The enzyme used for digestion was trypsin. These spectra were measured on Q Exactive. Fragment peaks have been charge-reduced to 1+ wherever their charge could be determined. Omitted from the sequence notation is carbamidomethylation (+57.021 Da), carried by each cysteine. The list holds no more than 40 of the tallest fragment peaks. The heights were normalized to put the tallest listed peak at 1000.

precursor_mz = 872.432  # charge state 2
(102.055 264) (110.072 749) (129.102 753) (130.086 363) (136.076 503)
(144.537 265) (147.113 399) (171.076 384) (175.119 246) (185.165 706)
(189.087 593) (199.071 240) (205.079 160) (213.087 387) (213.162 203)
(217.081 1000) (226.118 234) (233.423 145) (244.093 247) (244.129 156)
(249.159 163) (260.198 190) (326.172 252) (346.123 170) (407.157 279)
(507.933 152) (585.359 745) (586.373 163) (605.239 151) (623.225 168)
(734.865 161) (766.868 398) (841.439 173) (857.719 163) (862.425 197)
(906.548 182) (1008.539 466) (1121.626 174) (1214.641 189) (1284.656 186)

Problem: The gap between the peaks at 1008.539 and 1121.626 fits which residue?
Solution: They sit 113.087 apart, and that matches leucine or isoleucine (L/I) (residue mass 113.084).

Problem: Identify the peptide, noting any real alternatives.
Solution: SEENYINTAHPDLLK, 99%

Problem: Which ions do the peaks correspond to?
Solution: 147.113 y1, 260.198 y2, 585.359 y5, 1008.539 y9, 1121.626 y10, 217.081 b2, 346.123 b3, 623.225 b5, 129.102 y1-H2O, 130.086 y1-NH3, 199.071 b2-H2O, 189.087 a2, 213.087 PD internal, 244.093 EN internal, 326.172 PDL internal, 407.157 ENY internal, 102.055 imm E, 110.072 imm H, 136.076 imm Y

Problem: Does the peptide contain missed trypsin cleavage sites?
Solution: Count: 0.

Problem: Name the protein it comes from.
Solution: Vacuolar protein sorting-associated protein 1 (DASC09_013730, A0AAV5QIS5, Saccharomycopsis crataegensis), residues 497 to 511.